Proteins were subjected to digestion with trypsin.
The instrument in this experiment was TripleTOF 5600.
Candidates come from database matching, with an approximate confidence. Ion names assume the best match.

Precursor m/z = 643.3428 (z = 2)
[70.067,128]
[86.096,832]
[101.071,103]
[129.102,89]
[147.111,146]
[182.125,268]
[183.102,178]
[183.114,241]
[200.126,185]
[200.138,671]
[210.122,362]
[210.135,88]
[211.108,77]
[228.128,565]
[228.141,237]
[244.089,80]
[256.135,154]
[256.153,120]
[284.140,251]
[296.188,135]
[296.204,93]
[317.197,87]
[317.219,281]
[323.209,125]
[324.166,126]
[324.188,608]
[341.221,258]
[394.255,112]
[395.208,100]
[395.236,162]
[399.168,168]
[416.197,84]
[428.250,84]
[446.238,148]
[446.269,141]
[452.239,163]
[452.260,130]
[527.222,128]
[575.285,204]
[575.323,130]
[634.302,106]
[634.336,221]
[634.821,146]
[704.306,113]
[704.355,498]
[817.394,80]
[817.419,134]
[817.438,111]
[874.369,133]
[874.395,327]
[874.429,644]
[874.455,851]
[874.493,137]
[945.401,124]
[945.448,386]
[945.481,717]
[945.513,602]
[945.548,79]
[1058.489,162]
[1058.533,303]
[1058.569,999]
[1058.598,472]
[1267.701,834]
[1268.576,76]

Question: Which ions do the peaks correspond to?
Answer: Imm-L/I = 86.096 | a1 = 101.071 | y1-H2O = 129.102 | y1 = 147.111 | a2 = 200.138 | b2-H2O = 210.122 | b2-NH3 = 211.108 | b2 = 228.128 | y3 = 317.219 | b3-H2O = 323.209 | b3-NH3 = 324.188 | b3 = 341.221 | b4-H2O = 394.255 | b4-NH3 = 395.236 | y4-H2O = 428.250 | y4 = 446.269 | b5-NH3 = 452.260 | y5 = 575.285 | prec-H2O^2 = 634.336 | prec-NH3^2 = 634.821 | y6 = 704.355 | y7 = 817.438 | y8 = 874.455 | y9 = 945.481 | y10 = 1058.569

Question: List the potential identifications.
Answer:
* QVIAGIEEEGLK, secure, 99%

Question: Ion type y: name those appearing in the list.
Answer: y1, y3, y4, y5, y6, y7, y8, y9 and y10.